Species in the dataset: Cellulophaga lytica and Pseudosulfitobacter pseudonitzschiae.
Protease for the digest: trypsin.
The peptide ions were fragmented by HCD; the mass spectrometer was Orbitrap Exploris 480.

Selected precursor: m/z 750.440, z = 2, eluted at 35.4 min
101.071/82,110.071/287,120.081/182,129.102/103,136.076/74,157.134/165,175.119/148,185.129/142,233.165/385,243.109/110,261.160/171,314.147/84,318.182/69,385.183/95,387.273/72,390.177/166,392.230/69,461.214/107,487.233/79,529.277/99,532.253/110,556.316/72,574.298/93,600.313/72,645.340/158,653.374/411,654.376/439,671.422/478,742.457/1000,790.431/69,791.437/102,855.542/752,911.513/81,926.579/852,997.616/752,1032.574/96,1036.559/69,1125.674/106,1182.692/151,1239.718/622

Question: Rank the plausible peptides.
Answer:
  IFGGQAAIAGNILVR [99%]

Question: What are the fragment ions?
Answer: imm. Q at 101.071; imm. F at 120.081; int(AI-CO) at 157.134; y1 at 175.119; int(AI) at 185.129; a2 at 233.165; int(GGQ) at 243.109; b2 at 261.160; int(GGQA) at 314.147; b3 at 318.182; y3 at 387.273; int(FGGQ) at 390.177; b6 at 574.298; b7 at 645.340; y6 at 671.422; y7 at 742.457; y8 at 855.542; y9 at 926.579; y10 at 997.616; y11 at 1125.674; y12 at 1182.692; y13 at 1239.718

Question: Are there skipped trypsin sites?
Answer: Zero missed sites.

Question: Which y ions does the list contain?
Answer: y1, y3, y6, y7, y8, y9, y10, y11, y12 and y13.